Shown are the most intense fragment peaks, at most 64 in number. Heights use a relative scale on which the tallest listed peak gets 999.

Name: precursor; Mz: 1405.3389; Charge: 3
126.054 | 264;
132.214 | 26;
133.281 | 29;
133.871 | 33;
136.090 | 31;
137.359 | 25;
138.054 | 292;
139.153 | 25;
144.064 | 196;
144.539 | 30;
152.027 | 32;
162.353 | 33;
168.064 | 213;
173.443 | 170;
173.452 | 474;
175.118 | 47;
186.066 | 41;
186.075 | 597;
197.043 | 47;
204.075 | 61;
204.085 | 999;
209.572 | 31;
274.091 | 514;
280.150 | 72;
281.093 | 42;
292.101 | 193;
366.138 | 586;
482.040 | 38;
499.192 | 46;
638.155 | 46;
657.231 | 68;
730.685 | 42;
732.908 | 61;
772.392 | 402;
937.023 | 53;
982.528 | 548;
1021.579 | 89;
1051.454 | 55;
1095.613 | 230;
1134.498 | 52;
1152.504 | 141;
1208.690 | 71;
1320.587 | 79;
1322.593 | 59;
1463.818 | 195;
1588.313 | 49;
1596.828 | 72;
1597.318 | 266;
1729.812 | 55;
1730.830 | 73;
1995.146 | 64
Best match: unknown

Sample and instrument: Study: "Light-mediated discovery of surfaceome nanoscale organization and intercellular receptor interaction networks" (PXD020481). The sample: organism: Homo sapiens; material: purified holo-transferrin coupled to thiorhodamine singlet oxygen generator; biocytin-hydrazide: 5 mM; method: nanoLC reversed phase C18, Orbitrap Fusion Lumos, data-dependent acquisition. Protease for the digest: trypsin. These are HCD spectra.